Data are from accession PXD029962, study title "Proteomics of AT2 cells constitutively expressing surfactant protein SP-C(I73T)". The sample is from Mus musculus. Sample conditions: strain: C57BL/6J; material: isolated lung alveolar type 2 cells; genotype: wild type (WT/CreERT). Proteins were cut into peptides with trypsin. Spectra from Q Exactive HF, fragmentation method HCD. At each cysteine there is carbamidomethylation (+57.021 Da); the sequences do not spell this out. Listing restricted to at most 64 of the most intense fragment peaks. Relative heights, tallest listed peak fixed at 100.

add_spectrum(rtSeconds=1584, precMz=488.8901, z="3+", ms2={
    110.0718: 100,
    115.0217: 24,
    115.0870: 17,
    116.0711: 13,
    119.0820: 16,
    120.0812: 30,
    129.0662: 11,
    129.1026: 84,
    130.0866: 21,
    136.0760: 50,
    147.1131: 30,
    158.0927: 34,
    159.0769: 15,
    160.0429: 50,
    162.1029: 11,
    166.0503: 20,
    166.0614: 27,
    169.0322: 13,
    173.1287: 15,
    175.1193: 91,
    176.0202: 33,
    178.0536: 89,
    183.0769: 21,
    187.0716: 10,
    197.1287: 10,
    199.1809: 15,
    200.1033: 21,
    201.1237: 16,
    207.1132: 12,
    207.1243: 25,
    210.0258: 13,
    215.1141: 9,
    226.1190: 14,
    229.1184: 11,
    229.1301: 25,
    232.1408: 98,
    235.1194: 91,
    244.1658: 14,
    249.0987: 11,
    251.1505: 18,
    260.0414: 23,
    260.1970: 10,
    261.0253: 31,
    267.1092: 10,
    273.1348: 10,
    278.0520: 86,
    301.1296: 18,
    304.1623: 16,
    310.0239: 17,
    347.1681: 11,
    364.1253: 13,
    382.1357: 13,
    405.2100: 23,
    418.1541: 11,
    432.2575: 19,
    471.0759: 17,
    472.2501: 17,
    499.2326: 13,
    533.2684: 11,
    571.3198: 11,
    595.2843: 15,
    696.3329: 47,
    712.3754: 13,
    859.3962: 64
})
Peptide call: AQGDPHYTTFDGR
Assignment confidence: 99%
Molecular formula: C63H89N19O22 | Theoretical neutral mass: 1463.6430 Da | Mass error: +3.8 ppm | Matched intensity: 36% | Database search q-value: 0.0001 | Source protein: Mucin-2 (Fcgbp, E9Q9C6) | Protein positions: 58-70 | Species: Mus musculus | Neutral mass: 1463.648 Da | Order not shown by the fragments: A1-Q2, G3-H6, T9-F10
Assignments: 110.07 -> imm. H | 120.08 -> imm. F | 136.08 -> imm. Y | 158.09 -> y1-NH3 | 175.12 -> y1 | 183.08 -> b2-NH3 | 200.10 -> b2 | 215.11 -> y2-NH3 | 229.13 -> a3 | 232.14 -> y2 | 347.17 -> y3 | 499.23 -> internal PHYT | 595.28 -> y5 | 696.33 -> y6 | 859.40 -> y7